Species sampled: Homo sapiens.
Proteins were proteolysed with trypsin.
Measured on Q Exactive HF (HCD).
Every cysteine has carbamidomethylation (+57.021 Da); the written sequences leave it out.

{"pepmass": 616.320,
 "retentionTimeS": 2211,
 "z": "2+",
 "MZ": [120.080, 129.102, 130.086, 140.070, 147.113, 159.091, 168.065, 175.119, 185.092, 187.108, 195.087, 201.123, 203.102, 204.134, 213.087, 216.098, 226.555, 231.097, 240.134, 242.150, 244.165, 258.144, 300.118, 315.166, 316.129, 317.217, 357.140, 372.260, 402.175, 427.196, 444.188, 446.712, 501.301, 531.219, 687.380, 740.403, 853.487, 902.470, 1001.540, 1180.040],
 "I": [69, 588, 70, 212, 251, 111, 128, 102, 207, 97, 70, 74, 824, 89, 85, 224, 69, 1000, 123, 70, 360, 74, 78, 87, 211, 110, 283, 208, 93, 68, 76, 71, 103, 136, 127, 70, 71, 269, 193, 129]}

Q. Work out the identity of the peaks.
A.
- 129.10: y1-H2O
- 130.09: y1-NH3
- 147.11: y1
- 159.09: immonium W
- 187.11: int VS
- 203.10: a2
- 213.09: b2-H2O
- 216.10: int SQ
- 231.10: b2
- 240.13: int EK-H2O
- 244.17: y2
- 258.14: int EK
- 315.17: int VSQ
- 316.13: int WE
- 372.26: y3
- 402.18: int SQW
- 444.19: int QWE
- 501.30: y4
- 531.22: int SQWE
- 687.38: y5
- 902.47: y7
- 1001.54: y8

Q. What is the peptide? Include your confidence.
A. TEVSQWEKPK
Confidence: near certain

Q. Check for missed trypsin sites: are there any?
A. No.

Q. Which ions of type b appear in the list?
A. b2.